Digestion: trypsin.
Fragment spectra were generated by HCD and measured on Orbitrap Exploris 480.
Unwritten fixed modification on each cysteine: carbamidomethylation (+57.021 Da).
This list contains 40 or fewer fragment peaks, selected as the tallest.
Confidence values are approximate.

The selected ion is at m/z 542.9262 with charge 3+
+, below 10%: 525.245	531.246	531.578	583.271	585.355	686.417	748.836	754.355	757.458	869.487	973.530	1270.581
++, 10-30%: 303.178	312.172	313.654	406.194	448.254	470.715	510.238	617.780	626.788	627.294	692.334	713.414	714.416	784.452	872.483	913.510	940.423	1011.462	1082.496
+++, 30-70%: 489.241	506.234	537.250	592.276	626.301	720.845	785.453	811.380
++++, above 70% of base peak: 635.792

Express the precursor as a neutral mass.
1625.757 Da, i.e. (m/z − 1.00728) × 3.

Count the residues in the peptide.
Number of residues: 15.

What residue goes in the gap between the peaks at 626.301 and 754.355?
The gap is 128.054, which matches glutamine (Q), residue mass 128.059.

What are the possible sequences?
#1 WGISTAAEGQHGEQR	99%

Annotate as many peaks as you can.
635.792 y12(2+), 720.845 y14(2+), 537.250 prec-17(3+), 506.234 y9(2+), 592.276 y11(2+), 811.380 y7, 626.301 y5, 489.241 y4, 303.178 y2, 692.334 y13(2+), 1011.462 y9, 940.423 y8, 406.194 y7(2+), 313.654 y5(2+), 1082.496 y10, 470.715 y8(2+), 626.788 y12-18(2+), 754.355 y6, 1270.581 y12, 583.271 y11-18(2+)
Probable second peptide in the scan: LTDAAIQQVK (2+), giving 686.417 y6, 757.458 y7, 872.483 y8, 973.530 y9